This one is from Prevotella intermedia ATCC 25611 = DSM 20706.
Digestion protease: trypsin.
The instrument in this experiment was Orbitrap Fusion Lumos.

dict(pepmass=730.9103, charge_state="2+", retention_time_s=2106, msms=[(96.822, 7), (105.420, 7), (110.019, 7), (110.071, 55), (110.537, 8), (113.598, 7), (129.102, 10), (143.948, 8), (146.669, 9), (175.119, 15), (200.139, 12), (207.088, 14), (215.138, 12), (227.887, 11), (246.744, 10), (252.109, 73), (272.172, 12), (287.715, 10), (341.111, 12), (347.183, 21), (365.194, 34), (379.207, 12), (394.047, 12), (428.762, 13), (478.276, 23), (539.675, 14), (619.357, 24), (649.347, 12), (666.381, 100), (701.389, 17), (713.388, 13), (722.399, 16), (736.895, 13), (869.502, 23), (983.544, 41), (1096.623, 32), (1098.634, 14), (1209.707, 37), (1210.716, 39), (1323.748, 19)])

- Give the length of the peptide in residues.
  Its length is 12 residues.

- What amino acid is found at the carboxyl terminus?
  R (arginine).

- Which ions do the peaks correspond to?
  175.119,y_1+ +R
272.172,y_2+ +P
619.357,y_5+ +IFS
869.502,y_7+ +HL
983.544,y_8+ +N
1096.623,y_9+ +I
1209.707,y_10+ +L
1323.748,y_11+ +N
252.109,b_2+ +HN
365.194,b_3+ +L
478.276,b_4+ +I
347.183,b_3-H2O+
722.399,p-NH3++
110.071,Imm-H
1210.716,y_10+ 13C

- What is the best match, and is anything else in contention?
  HNLINHLIFSPR
Probability correct: 0.99
Competing matches: none

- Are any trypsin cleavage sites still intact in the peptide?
  None.

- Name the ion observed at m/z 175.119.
  The peak at m/z 175.119 is assigned to y_1+, which represents the last residue (R), charge 1+.